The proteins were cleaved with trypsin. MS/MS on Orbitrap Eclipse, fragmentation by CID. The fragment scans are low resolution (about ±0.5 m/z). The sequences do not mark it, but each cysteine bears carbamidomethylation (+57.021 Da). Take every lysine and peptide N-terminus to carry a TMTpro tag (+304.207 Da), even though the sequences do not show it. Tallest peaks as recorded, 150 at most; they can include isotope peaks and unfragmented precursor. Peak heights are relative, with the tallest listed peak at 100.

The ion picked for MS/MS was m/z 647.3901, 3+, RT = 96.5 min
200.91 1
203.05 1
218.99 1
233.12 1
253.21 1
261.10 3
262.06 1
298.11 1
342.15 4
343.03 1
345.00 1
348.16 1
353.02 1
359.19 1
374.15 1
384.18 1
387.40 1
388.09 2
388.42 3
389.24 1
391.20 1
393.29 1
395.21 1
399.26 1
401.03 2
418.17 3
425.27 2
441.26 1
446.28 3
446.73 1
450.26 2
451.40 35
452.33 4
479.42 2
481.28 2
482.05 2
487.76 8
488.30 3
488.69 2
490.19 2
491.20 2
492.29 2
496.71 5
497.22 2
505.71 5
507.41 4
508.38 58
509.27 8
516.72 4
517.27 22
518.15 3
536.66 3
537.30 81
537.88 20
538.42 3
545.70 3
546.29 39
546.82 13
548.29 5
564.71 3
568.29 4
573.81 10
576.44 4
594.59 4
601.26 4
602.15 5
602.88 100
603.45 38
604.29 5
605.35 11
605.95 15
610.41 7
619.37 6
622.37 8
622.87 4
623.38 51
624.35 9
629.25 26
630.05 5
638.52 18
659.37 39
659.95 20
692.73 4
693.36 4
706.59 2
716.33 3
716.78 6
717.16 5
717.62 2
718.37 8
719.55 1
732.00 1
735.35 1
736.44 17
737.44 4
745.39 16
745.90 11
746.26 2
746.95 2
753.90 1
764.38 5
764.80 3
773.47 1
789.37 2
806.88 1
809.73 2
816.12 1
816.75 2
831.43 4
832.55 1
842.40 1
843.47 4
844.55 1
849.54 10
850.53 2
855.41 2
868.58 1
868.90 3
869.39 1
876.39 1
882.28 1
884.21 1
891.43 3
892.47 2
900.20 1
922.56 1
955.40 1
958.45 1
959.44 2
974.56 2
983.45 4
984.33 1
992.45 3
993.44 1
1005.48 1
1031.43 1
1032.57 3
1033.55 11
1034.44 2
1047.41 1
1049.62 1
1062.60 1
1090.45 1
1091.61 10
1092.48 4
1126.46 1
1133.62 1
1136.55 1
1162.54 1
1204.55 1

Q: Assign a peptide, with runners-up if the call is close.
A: GLTSEVTVLLDGK [0.99]

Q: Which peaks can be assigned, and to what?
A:
| m/z | ion |
|---|---|
| 602.88 | b9++ |
| 537.30 | b8-H2O++ |
| 508.38 | y2+ |
| 623.38 | y3+ |
| 546.29 | b8++ |
| 659.37 | b10++ |
| 451.40 | y1+ |
| 736.44 | y4+ |
| 745.39 | b12++ |
| 605.35 | y3-H2O+ |
| 849.54 | y5+ |
| 1091.61 | b8+ |
| 624.35 | y3+ isotope |
| 509.27 | y2+ isotope |
| 718.37 | y4-H2O+ |
| 548.29 | a3+ |
| 452.33 | y1+ isotope |
| 737.44 | y4+ isotope |
| 1092.48 | b8+ isotope |
| 576.44 | b3+ |
| 446.28 | b6++ |
| 891.43 | b6+ |
| 850.53 | y5+ isotope |
| 892.47 | b6+ isotope |
| 719.55 | y4-H2O+ isotope |